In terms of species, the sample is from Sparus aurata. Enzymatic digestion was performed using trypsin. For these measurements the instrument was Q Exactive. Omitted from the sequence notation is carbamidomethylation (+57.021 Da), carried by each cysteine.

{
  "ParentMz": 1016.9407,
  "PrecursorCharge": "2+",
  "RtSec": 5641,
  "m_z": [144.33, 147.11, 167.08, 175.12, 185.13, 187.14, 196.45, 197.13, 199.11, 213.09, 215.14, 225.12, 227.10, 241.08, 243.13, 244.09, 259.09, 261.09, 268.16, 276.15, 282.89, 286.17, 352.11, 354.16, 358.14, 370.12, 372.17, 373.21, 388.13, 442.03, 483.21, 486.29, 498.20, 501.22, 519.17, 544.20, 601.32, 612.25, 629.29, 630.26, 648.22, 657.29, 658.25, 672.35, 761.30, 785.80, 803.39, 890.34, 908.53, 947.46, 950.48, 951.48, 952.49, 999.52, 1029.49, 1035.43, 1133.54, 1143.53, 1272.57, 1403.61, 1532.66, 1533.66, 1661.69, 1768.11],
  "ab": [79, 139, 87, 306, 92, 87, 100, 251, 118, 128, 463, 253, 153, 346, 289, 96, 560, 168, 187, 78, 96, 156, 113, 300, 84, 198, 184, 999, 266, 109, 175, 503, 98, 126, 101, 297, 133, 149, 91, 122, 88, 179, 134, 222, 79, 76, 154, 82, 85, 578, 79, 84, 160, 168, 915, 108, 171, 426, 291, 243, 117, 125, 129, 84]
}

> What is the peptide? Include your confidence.
ELEEEMENPEMADLPEK (0.99)

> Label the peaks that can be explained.
y1+ +K = 147.11, y2+ +E = 276.15, y3+ +P = 373.21, y4+ +L = 486.29, y5+ +D = 601.32, y6+ +A = 672.35, y7+ +M = 803.39, y9+ +PE = 1029.49, y10+ +N = 1143.53, y11+ +E = 1272.57, y12+ +M = 1403.61, y13+ +E = 1532.66, y14+ +E = 1661.69, b2+ +EL = 243.13, b3+ +E = 372.17, b4+ +E = 501.22, b5+ +E = 630.26, b6+ +M = 761.30, b7+ +E = 890.34, b2-H2O+ = 225.12, b3-H2O+ = 354.16, b4-H2O+ = 483.21, b5-H2O+ = 612.25, a2+ = 215.14, int. PE-CO = 199.11, int. PE = 227.10, int. EE-H2O = 241.08, int. EN = 244.09, int. EE = 259.09, int. EM = 261.09, int. PEM = 358.14, int. EEE-H2O = 370.12, int. EEE = 388.13, int. EEEM = 519.17, int. PEMAD = 544.20, int. PEMADL = 657.29, y13+ isotope = 1533.66

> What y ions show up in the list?
y1, y2, y3, y4, y5, y6, y7, y9, y10, y11, y12, y13 and y14.